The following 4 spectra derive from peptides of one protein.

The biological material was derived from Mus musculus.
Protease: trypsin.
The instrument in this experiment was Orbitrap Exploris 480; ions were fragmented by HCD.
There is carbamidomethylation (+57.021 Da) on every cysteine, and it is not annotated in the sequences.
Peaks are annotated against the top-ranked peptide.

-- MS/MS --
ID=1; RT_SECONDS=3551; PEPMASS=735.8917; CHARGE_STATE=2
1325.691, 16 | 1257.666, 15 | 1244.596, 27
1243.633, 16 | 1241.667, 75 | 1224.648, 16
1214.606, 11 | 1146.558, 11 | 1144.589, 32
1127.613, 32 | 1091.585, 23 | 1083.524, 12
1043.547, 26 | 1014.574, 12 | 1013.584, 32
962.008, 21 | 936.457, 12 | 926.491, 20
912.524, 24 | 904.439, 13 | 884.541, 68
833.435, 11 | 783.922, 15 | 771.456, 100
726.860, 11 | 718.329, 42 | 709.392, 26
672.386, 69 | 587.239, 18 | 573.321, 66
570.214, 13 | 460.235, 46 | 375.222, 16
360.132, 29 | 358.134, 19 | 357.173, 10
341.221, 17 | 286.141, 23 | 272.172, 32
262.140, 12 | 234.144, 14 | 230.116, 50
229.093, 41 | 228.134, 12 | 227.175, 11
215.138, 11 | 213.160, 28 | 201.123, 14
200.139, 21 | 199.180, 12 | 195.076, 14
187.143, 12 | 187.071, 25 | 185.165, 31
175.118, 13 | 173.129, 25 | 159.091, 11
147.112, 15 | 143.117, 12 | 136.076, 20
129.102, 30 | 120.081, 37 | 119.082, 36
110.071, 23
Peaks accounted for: {"175.12": "y1 +R", "272.17": "y2 +P", "460.24": "y4 +GM", "573.32": "y5 +L", "672.39": "y6 +V", "771.46": "y7 +V", "884.54": "y8 +I", "1013.58": "y9 +E", "1241.67": "y11 +NN", "230.12": "b2 +TQ", "587.24": "b5 +NNE", "1224.65": "y11-NH3", "570.21": "b5-NH3", "358.13": "internal NNE"}
Best hit: TQNNEIVVLGMPR
Probability: 99%

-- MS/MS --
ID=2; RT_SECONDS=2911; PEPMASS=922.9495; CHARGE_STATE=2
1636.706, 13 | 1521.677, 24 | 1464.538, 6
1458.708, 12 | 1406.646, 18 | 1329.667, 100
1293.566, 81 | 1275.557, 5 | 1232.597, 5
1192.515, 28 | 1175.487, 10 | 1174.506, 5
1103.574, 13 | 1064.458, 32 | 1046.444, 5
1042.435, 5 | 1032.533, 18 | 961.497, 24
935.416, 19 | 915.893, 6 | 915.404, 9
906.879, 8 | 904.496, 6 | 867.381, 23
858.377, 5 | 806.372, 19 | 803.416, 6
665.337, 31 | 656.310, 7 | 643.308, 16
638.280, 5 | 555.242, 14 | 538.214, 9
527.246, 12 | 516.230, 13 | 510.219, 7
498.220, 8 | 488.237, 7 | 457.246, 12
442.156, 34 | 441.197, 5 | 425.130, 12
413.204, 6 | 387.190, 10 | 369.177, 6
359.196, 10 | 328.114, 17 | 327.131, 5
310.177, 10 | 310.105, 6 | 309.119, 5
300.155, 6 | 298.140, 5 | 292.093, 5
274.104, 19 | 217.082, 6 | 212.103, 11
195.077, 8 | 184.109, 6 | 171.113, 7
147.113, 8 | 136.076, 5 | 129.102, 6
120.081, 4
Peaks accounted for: {"961.50": "y9", "1032.53": "y10 +A", "1103.57": "y11 +A", "1329.67": "y13 +PE", "665.34": "y13^2", "1458.71": "y14 +E", "217.08": "b2 +SE", "274.10": "b3 +G", "387.19": "b4 +L", "516.23": "b5 +E", "369.18": "b4-H2O", "498.22": "b5-H2O", "359.20": "a4", "488.24": "a5", "298.14": "internal PEA", "300.16": "internal EGL", "527.25": "internal PEAAGT"}
Best hit: SEGLEPEAAGTAESEVLR
Probability: 99%

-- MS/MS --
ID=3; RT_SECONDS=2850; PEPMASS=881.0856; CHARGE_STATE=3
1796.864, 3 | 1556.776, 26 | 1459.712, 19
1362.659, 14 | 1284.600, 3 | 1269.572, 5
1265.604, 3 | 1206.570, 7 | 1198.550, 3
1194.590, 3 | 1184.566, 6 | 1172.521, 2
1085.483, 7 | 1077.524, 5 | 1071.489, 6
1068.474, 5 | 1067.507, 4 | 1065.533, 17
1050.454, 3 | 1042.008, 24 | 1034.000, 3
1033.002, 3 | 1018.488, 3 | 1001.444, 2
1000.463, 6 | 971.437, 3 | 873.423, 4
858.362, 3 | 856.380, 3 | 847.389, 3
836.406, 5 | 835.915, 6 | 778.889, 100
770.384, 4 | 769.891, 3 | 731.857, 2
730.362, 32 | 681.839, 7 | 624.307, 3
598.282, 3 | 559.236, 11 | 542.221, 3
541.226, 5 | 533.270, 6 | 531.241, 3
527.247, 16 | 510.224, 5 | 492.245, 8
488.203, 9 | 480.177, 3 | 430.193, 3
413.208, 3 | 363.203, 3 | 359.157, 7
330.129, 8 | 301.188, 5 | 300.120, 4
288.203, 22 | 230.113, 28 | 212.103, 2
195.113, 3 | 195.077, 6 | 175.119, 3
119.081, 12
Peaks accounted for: {"175.12": "y1 +R", "288.20": "y2 +L", "1065.53": "y9", "533.27": "y9^2", "1194.59": "y10 +E", "1265.60": "y11 +A", "1362.66": "y12 +P", "681.84": "y12^2", "1459.71": "y13 +P", "730.36": "y13^2", "1556.78": "y14 +P", "778.89": "y14^2", "835.92": "y15^2 +N", "1042.01": "y19^2", "1077.52": "y20^2 +A", "1206.57": "y22^2 +EE", "230.11": "b2 +TQ", "359.16": "b3 +E", "488.20": "b4 +E", "559.24": "b5 +A", "858.36": "b8 +PSD", "971.44": "b9 +L", "1085.48": "b10 +N", "624.31": "y11-H2O^2", "769.89": "y14-H2O^2", "770.38": "y14-NH3^2", "1033.00": "y19-H2O^2", "212.10": "b2-H2O", "541.23": "b5-H2O", "531.24": "a5", "195.11": "internal PP", "300.12": "internal PSD", "330.13": "internal EEA", "363.20": "internal PPPA", "430.19": "internal SDLN", "492.25": "internal PPPAE", "527.25": "internal PSDLN"}
Best hit: TQEEAPSDLNPPPAEPEEHLGDLR
Probability: 99%

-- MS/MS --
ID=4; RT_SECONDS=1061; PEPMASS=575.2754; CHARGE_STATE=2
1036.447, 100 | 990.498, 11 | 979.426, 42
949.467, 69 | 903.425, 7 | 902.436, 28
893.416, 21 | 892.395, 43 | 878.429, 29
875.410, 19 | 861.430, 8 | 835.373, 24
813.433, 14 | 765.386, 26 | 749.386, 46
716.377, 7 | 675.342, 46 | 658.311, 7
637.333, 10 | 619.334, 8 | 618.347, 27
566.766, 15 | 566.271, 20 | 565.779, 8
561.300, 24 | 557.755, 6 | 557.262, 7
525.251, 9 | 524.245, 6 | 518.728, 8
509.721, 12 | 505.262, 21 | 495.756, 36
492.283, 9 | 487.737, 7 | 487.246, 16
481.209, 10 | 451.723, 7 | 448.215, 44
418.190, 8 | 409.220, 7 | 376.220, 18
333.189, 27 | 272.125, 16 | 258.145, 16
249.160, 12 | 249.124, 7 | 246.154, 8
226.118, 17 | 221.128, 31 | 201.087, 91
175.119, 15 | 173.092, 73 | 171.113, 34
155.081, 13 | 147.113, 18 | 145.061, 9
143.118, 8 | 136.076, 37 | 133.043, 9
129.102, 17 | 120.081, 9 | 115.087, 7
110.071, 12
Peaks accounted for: {"147.11": "y1 +K", "376.22": "y3 +TQ", "505.26": "y4 +E", "618.35": "y5 +L", "749.39": "y6 +M", "878.43": "y7 +E", "949.47": "y8 +A", "201.09": "b2 +AE", "272.13": "b3 +A", "129.10": "y1-H2O", "258.15": "y2-NH3", "487.25": "y4-H2O", "173.09": "a2", "566.27": "p-H2O^2", "566.77": "p-NH3^2"}
Best hit: AEAEMLETQK
Probability: 99%

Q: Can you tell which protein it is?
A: EH domain-binding protein 1-like protein 1 (Ehbp1l1, Q99MS7).